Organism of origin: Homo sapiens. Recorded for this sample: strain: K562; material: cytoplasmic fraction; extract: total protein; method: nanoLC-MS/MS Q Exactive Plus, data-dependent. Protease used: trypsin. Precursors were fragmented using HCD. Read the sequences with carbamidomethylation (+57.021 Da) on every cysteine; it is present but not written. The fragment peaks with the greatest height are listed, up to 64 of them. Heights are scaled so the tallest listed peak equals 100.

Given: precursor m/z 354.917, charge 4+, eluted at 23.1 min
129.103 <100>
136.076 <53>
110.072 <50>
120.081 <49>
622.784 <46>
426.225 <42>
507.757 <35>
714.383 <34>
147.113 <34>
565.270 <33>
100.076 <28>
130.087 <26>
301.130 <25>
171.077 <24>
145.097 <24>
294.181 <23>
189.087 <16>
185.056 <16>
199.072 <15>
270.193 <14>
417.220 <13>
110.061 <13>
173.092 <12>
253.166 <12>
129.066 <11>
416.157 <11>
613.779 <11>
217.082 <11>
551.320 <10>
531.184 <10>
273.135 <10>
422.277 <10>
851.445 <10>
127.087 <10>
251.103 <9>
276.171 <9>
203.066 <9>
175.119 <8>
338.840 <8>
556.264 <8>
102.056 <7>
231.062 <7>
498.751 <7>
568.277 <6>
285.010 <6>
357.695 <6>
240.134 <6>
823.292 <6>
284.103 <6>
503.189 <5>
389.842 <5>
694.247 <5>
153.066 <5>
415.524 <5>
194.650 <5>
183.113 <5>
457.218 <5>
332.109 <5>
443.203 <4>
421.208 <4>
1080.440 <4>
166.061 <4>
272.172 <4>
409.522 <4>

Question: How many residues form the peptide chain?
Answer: 11 amino acid residues.

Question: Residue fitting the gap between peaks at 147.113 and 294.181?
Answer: The match is phenylalanine (F): gap 147.068, residue mass 147.068.

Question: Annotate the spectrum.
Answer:
- y1, 147.11
- y2, 294.18
- y3, 422.28
- y4, 551.32
- y5, 714.38
- y5(2+), 357.70
- y6, 851.45
- y6(2+), 426.23
- y7(2+), 507.76
- y7(3+), 338.84
- y8(2+), 565.27
- y9(2+), 622.78
- y9(3+), 415.52
- b2, 173.09
- y1-18, 129.10
- y1-17, 130.09
- y2-18, 276.17
- y6-18(2+), 417.22
- y7-18(2+), 498.75
- y8-18(2+), 556.26
- y9-18(2+), 613.78
- a2, 145.10
- int(TD-28), 189.09
- int(TD-18), 199.07
- int(DD-28), 203.07
- int(TD), 217.08
- int(DD), 231.06
- int(YH-28), 273.14
- int(YH), 301.13
- int(TDD), 332.11
- int(DYH), 416.16
- int(YEK), 421.21
- int(DDYH), 531.18
- int(YEKF), 568.28
- imm(E), 102.06
- imm(H), 110.07
- imm(F), 120.08
- imm(Y), 136.08

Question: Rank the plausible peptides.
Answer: ATDDYHYEKFK [0.99]

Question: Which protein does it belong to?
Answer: Splicing factor C9orf78 (C9orf78, Q9NZ63), residues 273 to 283.

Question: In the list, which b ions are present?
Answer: b2.

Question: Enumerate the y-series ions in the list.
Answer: y1, y2, y3, y4, y5, y6, y7, y8 and y9.

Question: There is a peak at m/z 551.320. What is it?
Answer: The peak at m/z 551.320 is the ion y4, which here means the last 4 residues (EKFK), charge 1+.